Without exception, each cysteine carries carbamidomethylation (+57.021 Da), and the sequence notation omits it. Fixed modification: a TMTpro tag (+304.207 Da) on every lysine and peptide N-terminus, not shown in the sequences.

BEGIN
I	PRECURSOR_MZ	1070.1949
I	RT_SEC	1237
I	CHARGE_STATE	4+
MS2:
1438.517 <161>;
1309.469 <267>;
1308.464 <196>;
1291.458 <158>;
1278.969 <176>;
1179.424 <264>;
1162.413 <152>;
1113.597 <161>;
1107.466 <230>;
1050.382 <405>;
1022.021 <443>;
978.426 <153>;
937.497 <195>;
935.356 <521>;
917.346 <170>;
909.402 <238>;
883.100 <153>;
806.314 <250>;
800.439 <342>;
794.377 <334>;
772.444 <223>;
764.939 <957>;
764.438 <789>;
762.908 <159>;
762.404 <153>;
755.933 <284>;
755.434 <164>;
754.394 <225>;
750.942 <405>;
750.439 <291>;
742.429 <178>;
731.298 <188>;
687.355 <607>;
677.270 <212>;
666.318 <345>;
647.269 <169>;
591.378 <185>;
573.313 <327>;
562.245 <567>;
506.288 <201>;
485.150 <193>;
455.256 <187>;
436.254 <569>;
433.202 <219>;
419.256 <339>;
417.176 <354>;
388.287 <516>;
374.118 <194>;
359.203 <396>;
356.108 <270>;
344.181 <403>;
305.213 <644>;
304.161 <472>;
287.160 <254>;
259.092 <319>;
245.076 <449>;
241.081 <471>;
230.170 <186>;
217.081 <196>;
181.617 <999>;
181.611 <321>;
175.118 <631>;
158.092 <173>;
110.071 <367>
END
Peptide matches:
#1 MHNLHGTKPPPS[+79.9663]EGS[+79.9663]DEEEEEEDEEDEEER: 70%
#2 MHNLHGT[+79.9663]KPPPS[+79.9663]EGSDEEEEEEDEEDEEER: 15%
#3 MHNLHGT[+79.9663]KPPPSEGS[+79.9663]DEEEEEEDEEDEEER: 10%
Protein: Glutamate-rich WD repeat-containing protein 1 (GRWD1, Q9BQ67); Location: 108-137
Assignments for the first candidate:
764.939,b8^2 isotope
764.438,b8^2
305.213,tag ion
175.118,y1
687.355,b3
436.254,b1
562.245,y4
935.356,y7
304.161,y2
241.081,int(EE-H2O)
245.076,int(DE)
1050.382,y8
344.181,b3^2
110.071,imm. H
800.439,b4
573.313,b2
259.092,int(EE)
755.933,b8-H2O^2 isotope
356.108,int(DEE-H2O)
1309.469,y10 isotope
1179.424,y9
287.160,b2^2
806.314,y6
772.444,a4
433.202,y3
677.270,y5
1308.464,y10
217.081,int(DE-CO)
937.497,b5
374.118,int(DEE)
591.378,int(GTK)
158.092,y1-NH3
917.346,y7-H2O
755.434,b8-H2O^2

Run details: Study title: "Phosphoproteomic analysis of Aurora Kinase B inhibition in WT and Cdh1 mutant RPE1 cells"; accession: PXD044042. The biological material was derived from Homo sapiens. Recorded for this sample: strain: RPE1; material: cells; tmt mix: wild type and Cdh1 mutant, barasertib and untreated. The protein sample was treated with trypsin for digestion. Instrument: Orbitrap Eclipse, HCD.